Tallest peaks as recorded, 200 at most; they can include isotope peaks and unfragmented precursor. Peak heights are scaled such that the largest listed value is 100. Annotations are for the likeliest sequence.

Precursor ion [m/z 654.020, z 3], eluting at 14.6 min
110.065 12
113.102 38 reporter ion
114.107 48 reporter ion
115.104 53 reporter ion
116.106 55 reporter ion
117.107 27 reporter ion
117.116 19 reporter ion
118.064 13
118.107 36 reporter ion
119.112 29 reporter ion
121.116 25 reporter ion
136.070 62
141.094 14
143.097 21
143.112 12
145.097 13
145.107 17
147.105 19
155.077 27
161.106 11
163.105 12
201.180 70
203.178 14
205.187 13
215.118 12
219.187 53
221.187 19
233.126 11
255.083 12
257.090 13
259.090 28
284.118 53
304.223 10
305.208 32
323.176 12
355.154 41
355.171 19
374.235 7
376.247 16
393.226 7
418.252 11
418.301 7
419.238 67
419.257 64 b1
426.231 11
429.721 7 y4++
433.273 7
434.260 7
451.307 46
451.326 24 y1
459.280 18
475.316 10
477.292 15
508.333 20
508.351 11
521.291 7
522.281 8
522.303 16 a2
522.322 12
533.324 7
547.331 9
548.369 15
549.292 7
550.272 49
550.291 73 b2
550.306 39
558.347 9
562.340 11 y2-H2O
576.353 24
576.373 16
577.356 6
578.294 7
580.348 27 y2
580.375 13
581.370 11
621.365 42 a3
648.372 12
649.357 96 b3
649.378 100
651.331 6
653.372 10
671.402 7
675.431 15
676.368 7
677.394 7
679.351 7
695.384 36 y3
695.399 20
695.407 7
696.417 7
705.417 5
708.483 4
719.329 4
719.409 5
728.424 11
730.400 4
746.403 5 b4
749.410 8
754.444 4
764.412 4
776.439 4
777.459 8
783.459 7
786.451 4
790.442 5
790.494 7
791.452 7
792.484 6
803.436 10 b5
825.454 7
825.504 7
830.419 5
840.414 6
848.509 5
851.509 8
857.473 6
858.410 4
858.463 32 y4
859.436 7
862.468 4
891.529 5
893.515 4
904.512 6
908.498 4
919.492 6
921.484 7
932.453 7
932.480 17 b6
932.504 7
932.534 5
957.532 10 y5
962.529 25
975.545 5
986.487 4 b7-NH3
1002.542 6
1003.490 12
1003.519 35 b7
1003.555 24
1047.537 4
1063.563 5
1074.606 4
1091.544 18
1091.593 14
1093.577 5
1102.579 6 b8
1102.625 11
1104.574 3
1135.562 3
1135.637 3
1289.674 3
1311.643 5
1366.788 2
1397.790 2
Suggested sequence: (itraq8)-NMVPGEAVYN(deam)EK(itraq8) - almost certain, 98%
Modifications: an iTRAQ 8-plex tag on the N-terminus, deamidation on N10 and an iTRAQ 8-plex tag on K12
Elemental formula: C72[13C]14H138N20[15N]2O27S
Calculated monoisotopic mass: 1959.0233 Da
Backbone bonds with an ion: 11 of 11
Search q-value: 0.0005
Precursor neutral mass: 1959.038 Da

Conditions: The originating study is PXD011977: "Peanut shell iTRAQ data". The analysed material came from Arachis hypogaea. Recorded for this sample: run type: fraction series; material: shell; extract: high-pH reversed-phase peptide fraction; itraq channels: mixed treatment conditions. Protein cleavage by trypsin. Instrument = TripleTOF 5600.